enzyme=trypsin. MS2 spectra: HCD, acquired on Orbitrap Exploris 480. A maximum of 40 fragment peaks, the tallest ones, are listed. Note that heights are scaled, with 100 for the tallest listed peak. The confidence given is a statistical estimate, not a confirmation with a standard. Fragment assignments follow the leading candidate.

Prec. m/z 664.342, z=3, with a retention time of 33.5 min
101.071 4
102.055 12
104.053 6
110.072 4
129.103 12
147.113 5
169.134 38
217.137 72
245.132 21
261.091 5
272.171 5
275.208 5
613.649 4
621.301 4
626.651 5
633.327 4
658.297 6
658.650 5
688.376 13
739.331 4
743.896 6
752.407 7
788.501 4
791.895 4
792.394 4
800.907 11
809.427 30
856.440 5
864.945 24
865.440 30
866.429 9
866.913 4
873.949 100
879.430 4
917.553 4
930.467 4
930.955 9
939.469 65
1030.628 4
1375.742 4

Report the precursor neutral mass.
1990.004 Da [(m/z − 1.00728) × 3].

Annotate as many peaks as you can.
147.11: y(1) +K
275.21: y(2) +K
788.50: y(6)
1030.63: y(8) +LE
1375.74: y(11) +SEE
688.38: y(11)^2+
752.41: y(12)^2+ +Q
809.43: y(13)^2+ +N
873.95: y(14)^2+ +E
939.47: y(15)^2+ +M
626.65: y(15)^3+
245.13: b(2) +IM
129.10: y(1)-H2O
743.90: y(12)-NH3^2+
800.91: y(13)-NH3^2+
864.95: y(14)-H2O^2+
865.44: y(14)-NH3^2+
930.47: y(15)-H2O^2+
930.96: y(15)-NH3^2+
217.14: a(2)
261.09: int(ME)
101.07: Q immonium
102.06: E immonium
104.05: M immonium

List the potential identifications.
IMENQSEELEEKQKKK [high]